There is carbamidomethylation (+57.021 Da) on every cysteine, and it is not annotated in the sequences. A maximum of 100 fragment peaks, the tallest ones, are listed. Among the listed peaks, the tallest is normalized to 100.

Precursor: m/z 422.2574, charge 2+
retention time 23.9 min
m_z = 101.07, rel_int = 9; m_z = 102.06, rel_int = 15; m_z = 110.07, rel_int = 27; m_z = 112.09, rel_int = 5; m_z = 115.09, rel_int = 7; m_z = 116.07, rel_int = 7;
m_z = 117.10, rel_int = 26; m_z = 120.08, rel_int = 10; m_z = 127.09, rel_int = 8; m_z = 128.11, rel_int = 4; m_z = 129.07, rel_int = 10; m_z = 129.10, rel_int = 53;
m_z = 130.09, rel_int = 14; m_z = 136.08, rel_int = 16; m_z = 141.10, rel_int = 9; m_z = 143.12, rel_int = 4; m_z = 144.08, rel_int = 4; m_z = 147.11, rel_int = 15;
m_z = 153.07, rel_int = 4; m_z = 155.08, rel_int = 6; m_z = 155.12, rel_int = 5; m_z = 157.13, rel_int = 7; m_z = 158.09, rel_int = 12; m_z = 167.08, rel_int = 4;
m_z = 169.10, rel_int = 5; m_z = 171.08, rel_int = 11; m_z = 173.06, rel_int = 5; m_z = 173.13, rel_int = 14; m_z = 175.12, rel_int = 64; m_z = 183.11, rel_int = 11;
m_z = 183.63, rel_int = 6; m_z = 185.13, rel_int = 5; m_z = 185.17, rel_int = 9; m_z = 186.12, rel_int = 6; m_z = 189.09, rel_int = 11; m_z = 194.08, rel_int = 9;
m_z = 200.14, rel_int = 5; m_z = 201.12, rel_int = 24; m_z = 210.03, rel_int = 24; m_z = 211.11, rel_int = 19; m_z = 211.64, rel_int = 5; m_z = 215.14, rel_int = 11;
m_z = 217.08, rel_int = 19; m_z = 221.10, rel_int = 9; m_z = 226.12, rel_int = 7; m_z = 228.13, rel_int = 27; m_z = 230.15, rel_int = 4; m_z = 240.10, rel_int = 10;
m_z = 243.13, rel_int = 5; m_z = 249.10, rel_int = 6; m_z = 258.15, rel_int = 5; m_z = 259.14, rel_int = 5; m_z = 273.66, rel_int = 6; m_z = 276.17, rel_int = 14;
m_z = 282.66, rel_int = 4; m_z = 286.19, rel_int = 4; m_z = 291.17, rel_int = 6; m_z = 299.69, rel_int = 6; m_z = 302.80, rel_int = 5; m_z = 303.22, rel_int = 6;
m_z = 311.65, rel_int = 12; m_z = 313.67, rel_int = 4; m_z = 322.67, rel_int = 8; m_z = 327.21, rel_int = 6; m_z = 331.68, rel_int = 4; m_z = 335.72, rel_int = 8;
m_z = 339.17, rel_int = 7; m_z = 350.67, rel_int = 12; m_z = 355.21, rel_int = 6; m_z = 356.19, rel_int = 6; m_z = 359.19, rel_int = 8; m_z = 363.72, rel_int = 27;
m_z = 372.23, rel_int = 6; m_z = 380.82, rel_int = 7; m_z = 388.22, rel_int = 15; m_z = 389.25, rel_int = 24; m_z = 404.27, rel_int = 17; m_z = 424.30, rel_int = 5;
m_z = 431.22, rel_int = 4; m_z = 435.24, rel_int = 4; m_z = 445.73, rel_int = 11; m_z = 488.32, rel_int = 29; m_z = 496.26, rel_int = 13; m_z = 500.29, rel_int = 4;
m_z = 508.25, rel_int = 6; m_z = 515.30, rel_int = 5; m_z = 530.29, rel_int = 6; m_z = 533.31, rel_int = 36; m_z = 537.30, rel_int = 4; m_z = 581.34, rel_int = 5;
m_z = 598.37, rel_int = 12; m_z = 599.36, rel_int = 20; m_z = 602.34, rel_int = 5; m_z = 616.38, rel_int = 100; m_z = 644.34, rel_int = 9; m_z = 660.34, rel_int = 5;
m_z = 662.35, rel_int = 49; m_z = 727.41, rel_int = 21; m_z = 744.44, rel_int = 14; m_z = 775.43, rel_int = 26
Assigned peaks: {"175.12": "y1 +R", "276.17": "y2 +T", "389.25": "y3 +L", "488.32": "y4 +V", "616.38": "y5 +Q", "744.44": "y6 +Q", "228.13": "b2 +VQ", "356.19": "b3 +Q", "158.09": "y1-NH3", "259.14": "y2-NH3", "372.23": "y3-NH3", "598.37": "y5-H2O", "599.36": "y5-NH3", "299.69": "y5-H2O(2+)", "727.41": "y6-NH3", "363.72": "y6-H2O(2+)", "211.11": "b2-NH3", "339.17": "b3-NH3", "200.14": "a2", "101.07": "imm Q", "112.09": "imm R-NH3"}
Best candidate: VQQVLTR (99%)
Elemental formula: C36H66N12O11; Calculated monoisotopic mass: 842.4974 Da; Cleavages seen: 6 of 6; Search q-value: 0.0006; Stretches of unproven order: none

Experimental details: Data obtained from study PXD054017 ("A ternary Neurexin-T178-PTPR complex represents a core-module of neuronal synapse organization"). Species listed for the study: Mus musculus and Rattus norvegicus. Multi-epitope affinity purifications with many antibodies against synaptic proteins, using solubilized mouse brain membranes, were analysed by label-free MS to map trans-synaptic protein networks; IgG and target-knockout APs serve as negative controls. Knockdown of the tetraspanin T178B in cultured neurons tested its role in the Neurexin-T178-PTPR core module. Digestion protease: trypsin. Fragmented using HCD.